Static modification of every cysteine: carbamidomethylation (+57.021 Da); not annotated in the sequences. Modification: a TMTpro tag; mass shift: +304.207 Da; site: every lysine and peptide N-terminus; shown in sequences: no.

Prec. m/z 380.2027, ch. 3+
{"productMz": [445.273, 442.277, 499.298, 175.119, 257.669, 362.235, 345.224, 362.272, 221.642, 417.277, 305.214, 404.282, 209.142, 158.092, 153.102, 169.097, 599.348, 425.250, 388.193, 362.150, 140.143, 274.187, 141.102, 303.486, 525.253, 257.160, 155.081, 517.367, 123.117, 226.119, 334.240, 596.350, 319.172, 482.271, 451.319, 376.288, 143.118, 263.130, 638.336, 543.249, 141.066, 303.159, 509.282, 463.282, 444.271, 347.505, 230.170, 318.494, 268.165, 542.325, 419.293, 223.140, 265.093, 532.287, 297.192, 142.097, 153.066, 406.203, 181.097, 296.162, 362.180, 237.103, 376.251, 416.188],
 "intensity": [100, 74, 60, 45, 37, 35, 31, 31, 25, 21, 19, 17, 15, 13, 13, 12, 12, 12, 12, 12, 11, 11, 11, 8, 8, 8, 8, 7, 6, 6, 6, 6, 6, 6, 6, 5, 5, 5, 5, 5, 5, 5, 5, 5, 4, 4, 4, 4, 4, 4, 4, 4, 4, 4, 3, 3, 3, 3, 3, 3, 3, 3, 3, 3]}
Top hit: GT[Phospho]PGPAVR
Conf.: 99%
PTMs: phosphorylation on T2
Formula: C40[13C]7H81N12[15N]2O16P
Explained intensity: 62%
Order not shown by the fragments: none
Annotation: 175.119: y1 +R, 274.187: y2 +V, 345.224: y3 +A, 442.277: y4 +P, 221.642: y4++, 499.298: y5 +G, 596.350: y6 +P, 362.235: b1 +G, 543.249: b2 +T[Phospho], 158.092: y1-NH3, 257.160: y2-NH3, 425.250: y4-NH3, 482.271: y5-NH3, 445.273: b2-H3PO4, 542.325: b3-H3PO4, 599.348: b4-H3PO4, 334.240: a1, 141.102: internal PA-CO, 155.081: internal PG, 169.097: internal PA, 226.119: internal GPA, 268.165: internal PAV, 305.214: intact tag

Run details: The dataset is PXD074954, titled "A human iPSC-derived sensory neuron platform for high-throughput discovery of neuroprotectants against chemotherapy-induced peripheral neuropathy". The biological material was derived from Homo sapiens. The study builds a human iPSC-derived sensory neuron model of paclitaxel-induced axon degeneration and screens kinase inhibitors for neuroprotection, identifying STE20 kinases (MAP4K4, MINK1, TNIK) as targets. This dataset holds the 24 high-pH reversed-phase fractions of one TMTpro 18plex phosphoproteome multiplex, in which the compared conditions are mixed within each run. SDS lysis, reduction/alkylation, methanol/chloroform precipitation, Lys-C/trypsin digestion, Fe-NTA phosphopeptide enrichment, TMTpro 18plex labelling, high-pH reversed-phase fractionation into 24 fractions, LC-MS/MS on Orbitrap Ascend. Enzymatic digestion was performed using trypsin. For these measurements the instrument was Orbitrap Ascend and fragmentation was done by HCD.